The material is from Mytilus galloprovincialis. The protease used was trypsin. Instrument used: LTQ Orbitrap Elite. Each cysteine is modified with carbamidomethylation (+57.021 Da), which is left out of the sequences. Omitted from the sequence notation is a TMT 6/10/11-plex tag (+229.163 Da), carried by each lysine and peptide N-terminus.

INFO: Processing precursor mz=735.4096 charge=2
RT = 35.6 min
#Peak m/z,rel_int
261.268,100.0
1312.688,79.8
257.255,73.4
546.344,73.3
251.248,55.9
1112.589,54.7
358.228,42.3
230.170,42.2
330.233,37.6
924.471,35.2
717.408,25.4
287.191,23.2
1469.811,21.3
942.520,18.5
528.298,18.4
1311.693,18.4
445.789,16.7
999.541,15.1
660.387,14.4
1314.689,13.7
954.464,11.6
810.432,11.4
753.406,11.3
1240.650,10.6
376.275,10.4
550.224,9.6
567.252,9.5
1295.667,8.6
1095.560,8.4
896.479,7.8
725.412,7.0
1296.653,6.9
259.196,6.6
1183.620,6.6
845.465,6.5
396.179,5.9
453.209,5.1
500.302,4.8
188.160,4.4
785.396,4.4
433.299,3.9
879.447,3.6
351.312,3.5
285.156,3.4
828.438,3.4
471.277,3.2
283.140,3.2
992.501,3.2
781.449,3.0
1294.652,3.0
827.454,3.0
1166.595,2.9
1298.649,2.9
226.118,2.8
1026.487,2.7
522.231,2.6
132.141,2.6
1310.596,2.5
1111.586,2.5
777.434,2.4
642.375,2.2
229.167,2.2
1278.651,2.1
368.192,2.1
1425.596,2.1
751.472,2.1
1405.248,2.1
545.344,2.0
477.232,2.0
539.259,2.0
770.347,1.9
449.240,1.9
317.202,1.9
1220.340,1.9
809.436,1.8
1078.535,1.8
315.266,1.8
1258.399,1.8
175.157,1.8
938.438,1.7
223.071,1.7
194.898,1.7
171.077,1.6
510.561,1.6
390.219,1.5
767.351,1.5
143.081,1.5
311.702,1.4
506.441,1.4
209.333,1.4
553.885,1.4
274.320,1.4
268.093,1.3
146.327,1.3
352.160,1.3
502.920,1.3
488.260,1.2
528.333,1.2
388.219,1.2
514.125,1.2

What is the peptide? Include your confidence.
GAP[+15.9949]GPQGNP[+15.9949]GK (prob. 90%)

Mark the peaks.
143.08 int P[+15.9949]G-CO; 171.08 int P[+15.9949]G; 226.12 int PQ; 230.17 tag ion; 259.20 a1; 283.14 int GPQ; 287.19 b1; 330.23 a2; 358.23 b2; 376.28 y1; 433.30 y2; 453.21 int P[+15.9949]GPQG; 471.28 b3; 500.30 a4; 528.30 b4; 528.33 y3-H2O; 546.34 y3; 567.25 int P[+15.9949]GPQGN; 642.38 y4-H2O; 660.39 y4; 717.41 y5; 725.41 a6; 753.41 b6; 810.43 b7; 828.44 y6-NH3; 845.47 y6; 896.48 a8; 924.47 b8; 942.52 y7; 999.54 y8; 1095.56 y9-NH3; 1112.59 y9; 1166.60 y10-NH3; 1183.62 y10; 1469.81 precursor

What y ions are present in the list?
y1, y2, y3, y4, y5, y6, y7, y8, y9 and y10.

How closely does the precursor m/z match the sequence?
m/z calculated: 735.4093. Resulting error: +0.4 ppm.